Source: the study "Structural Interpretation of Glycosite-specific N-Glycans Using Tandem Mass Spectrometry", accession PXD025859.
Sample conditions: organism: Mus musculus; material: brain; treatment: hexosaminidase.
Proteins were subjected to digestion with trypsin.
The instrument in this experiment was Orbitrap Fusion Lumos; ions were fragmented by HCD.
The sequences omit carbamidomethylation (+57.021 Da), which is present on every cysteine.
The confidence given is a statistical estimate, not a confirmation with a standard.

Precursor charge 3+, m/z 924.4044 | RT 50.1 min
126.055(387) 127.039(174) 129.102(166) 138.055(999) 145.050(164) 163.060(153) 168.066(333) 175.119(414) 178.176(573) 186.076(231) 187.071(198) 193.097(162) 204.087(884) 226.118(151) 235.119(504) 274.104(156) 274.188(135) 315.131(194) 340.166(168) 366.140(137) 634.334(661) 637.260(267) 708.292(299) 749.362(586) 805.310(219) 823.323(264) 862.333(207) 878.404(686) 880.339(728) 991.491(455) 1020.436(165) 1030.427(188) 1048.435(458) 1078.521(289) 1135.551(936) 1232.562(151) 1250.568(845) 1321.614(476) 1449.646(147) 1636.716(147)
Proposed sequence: HPSDEAAN(deam)GPASGEQADGSLEDSCIVR as its M+1 isotope
Assignment confidence: 85%
Modified residues: deamidation on N8
Chemical formula: C110H172N34O48S
Matched intensity: 67%
Cleavages seen: 16 of 26
Protein: Sphingomyelin phosphodiesterase 3 (Smpd3, Q9JJY3)
Labelled peaks:
175.12  y1
187.07  int. AN(deam)
226.12  int. GPA
235.12  b2
274.10  int. SGE
274.19  y2
315.13  int. GEQ
634.33  y5
637.26  b6
708.29  b7
749.36  y6
805.31  b8-H2O
823.32  b8
862.33  b9-H2O
878.40  y7
880.34  b9
991.49  y8
1020.44  a11
1030.43  b11-H2O
1048.44  b11
1078.52  y9
1135.55  y10
1232.56  y11-H2O
1250.57  y11
1321.61  y12